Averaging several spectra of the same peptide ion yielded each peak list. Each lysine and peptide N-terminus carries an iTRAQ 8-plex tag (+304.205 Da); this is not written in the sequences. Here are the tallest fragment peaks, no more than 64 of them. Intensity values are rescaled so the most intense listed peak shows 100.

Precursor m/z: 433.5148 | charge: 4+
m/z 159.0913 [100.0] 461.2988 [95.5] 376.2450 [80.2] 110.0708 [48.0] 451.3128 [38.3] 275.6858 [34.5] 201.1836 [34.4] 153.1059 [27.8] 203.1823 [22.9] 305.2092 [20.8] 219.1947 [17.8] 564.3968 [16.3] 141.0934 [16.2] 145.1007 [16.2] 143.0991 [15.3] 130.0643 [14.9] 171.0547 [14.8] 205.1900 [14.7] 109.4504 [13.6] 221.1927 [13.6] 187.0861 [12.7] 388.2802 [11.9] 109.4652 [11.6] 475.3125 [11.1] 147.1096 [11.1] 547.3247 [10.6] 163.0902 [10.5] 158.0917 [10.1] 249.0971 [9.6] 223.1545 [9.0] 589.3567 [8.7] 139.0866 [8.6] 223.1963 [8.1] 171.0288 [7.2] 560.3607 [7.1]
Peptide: AVNALEQHIK, firm
Monoisotopic mass: 1730.0300 Da
Explained intensity: 28%
Cleavages seen: 5 of 9
Order not shown by the fragments: A4-H8
Explained peaks:
m/z 159.0913 [100.0](none) 461.2988 [95.5](none) 376.2450 [80.2](b1) 110.0708 [48.0](imm. H) 451.3128 [38.3](y1) 275.6858 [34.5](none) 201.1836 [34.4](none) 153.1059 [27.8](none) 203.1823 [22.9](none) 305.2092 [20.8](intact tag) 219.1947 [17.8](none) 564.3968 [16.3](y2) 141.0934 [16.2](none) 145.1007 [16.2](none) 143.0991 [15.3](none) 130.0643 [14.9](none) 171.0547 [14.8](none) 205.1900 [14.7](none) 109.4504 [13.6](none) 221.1927 [13.6](none) 187.0861 [12.7](none) 388.2802 [11.9](none) 109.4652 [11.6](none) 475.3125 [11.1](b2) 147.1096 [11.1](none) 547.3247 [10.6](none) 163.0902 [10.5](none) 158.0917 [10.1](none) 249.0971 [9.6](none) 223.1545 [9.0](none) 589.3567 [8.7](b3) 139.0866 [8.6](none) 223.1963 [8.1](none) 171.0288 [7.2](none) 560.3607 [7.1](none)

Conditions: The sample is from Arabidopsis thaliana. The fragmentation method was HCD.